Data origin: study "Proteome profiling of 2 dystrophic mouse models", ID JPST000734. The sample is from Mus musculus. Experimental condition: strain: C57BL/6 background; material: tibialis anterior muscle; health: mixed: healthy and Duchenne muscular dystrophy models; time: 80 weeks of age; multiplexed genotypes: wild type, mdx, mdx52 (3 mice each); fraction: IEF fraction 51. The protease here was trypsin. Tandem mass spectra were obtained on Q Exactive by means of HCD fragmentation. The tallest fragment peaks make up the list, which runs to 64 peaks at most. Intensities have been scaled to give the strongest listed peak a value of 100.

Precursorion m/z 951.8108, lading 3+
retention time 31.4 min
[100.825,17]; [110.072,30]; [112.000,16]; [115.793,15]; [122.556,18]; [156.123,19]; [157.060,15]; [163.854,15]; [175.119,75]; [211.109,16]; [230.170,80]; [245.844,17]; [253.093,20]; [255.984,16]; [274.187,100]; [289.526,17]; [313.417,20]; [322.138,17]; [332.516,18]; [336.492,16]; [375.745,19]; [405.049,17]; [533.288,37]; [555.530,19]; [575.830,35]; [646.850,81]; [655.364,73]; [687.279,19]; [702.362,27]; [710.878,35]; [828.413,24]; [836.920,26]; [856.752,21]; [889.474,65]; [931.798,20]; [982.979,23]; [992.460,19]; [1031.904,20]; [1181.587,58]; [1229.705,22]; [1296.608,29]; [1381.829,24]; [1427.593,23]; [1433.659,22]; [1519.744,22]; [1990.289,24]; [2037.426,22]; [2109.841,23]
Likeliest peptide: (+229.16)-GK(+229.16)EEM(+31.99)LNQHDYESASLQEVR
P(correct): 0.40
Precursor neutral mass: 2852.411 Da
Peak annotations: y1 +R at 175.119 | y2 +V at 274.187 | y8 at 889.474 | y10 +YE at 1181.587 | y11 +D at 1296.608 | y12 +H at 1433.659 | b5 2+ at 533.288 | b7 2+ +LN at 646.850 | b8 2+ +Q at 710.878 | b10 2+ +HD at 836.920 | b12 2+ +YE at 982.979 | b8-NH3 2+ at 702.362 | b10-NH3 2+ at 828.413 | int(HD) at 253.093 | imm H at 110.072 | cleaved tag at 230.170